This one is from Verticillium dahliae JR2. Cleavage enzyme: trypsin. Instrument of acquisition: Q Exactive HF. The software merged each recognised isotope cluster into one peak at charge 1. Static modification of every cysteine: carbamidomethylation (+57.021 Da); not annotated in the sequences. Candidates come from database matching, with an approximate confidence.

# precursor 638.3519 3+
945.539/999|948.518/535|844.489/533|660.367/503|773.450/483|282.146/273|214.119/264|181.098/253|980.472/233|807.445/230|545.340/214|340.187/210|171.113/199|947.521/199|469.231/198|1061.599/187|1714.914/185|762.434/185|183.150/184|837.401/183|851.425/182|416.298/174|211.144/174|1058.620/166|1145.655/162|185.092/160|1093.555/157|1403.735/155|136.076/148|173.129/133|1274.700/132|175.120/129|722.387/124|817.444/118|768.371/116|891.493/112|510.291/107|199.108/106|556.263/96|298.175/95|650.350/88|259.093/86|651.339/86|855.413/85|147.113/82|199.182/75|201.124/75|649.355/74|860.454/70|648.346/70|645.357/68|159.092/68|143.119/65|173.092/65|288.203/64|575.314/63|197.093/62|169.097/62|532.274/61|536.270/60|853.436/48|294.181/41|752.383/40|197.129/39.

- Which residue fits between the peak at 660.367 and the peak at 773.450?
  Gap of 113.083 observed, consistent with residue mass 113.084 for leucine or isoleucine (L/I).

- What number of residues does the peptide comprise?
  17 residues in total.

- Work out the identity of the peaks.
  147.11 (y1); 416.30 (y3); 545.34 (y4); 660.37 (y5); 773.45 (y6); 844.49 (y7); 945.54 (y8); 1058.62 (y9); 1145.66 (y10); 1274.70 (y11); 1403.74 (y12); 807.45 (y14++); 1714.91 (y15); 199.11 (b2); 510.29 (b5); 768.37 (b7); 855.41 (b8); 181.10 (b2-H2O); 282.15 (b3-H2O); 837.40 (b8-H2O); 171.11 (a2); 173.09 (internal-TA); 173.13 (internal-SI-CO); 183.15 (internal-PL-CO); 201.12 (internal-SI); 211.14 (internal-PL); 259.09 (internal-EE); 340.19 (internal-PLE); 469.23 (internal-PLEE); 556.26 (internal-PLEES)

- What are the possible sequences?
  #1 PTTPLEESITALDEIRK (good, 90%)

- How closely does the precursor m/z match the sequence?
  theoretical_mz=638.3457; error=+9.7 ppm.